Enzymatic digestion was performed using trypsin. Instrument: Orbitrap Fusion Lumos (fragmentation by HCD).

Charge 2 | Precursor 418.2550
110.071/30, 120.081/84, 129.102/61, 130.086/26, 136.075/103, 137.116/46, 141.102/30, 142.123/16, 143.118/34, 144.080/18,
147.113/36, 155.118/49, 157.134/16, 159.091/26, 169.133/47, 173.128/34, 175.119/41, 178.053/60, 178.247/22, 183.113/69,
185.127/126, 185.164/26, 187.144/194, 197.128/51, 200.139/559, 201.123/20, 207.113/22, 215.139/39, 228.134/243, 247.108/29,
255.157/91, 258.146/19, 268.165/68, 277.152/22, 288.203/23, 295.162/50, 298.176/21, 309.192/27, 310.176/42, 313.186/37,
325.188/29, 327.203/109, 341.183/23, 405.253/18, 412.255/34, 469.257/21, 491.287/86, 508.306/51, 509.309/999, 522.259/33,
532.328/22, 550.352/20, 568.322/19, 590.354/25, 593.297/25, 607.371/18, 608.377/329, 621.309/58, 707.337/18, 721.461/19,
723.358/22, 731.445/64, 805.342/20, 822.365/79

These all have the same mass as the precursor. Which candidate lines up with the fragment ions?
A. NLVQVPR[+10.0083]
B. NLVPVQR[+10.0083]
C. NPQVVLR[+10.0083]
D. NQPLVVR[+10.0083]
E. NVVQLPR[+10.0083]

Candidate B, NLVPVQR[+10.0083]. b and y ions matched in the spectrum: 7 for A, 9 for B, 2 for C, 2 for D and 3 for E.

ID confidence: high
Identified fragments: int. VP-CO (169.133) | y1 (185.127) | int. VP (197.128) | a2 (200.139) | b2 (228.134) | y4^2 (255.157) | b3-H2O (309.192) | b3-NH3 (310.176) | y2 (313.186) | int. PVQ (325.188) | b3 (327.203) | y3 (412.255) | y4 (509.309) | y5 (608.377) | y6 (721.461)